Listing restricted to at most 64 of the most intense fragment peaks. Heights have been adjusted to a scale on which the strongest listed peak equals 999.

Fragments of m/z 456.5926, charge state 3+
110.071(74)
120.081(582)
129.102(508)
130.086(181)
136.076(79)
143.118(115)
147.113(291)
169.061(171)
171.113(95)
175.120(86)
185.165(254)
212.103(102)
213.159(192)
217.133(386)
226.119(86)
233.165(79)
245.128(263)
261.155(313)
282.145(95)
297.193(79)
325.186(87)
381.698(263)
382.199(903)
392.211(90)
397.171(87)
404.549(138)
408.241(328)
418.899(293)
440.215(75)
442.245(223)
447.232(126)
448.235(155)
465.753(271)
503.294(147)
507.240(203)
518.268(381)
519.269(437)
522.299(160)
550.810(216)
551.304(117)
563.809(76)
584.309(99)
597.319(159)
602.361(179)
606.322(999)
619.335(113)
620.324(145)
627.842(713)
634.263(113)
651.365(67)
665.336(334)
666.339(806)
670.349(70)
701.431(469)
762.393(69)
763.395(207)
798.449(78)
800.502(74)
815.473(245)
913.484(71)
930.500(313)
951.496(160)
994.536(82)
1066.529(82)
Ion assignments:
mz,ion
129.102,y1-H2O
130.086,y1-NH3
147.113,y1
212.103,int AT[-18.0106]G
261.155,y2
297.193,a4
325.186,b4
408.241,y7++
418.899,y12+++
465.753,y8++
522.299,y9++
550.810,y10++
619.335,y12-NH3++
627.842,y12++
798.449,y7-NH3
815.473,y7
930.500,y8
Matches:
  LAT[-18.0106]GLDGVRIENK (very likely, 85%)
PTMs: dehydration on T3 | Formula: C59H102N18O19 | Calculated mass: 1366.7569 Da | Precursor mass error: -0.7 ppm | Share of listed intensity explained: 30% | Protein's organism: Mus musculus | Observed mass: 1366.756 Da | Stretches of unproven order: A2-T3, G7-E11

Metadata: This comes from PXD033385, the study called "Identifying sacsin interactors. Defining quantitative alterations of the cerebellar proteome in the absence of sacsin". Species in the dataset: Homo sapiens and Mus musculus. The study asks what sacsin, the protein lost in the neurodegenerative ataxia ARSACS, does in neurons. Endogenous sacsin was immunoprecipitated from SH-SY5Y cells differentiated into neurons, with SACS knockout cells as the negative control, to find its interactors. Label-free proteomics compared cerebella of 5-month-old Sacs knockout and wild-type mice (3 each, each injected twice). Experimental condition: strain: C57BL/6; material: cerebellum; genotype: wild type; extract: whole tissue lysate (8 M urea); method: Orbitrap Exploris 480. Cleavage enzyme: trypsin. Ion dissociation was performed by HCD.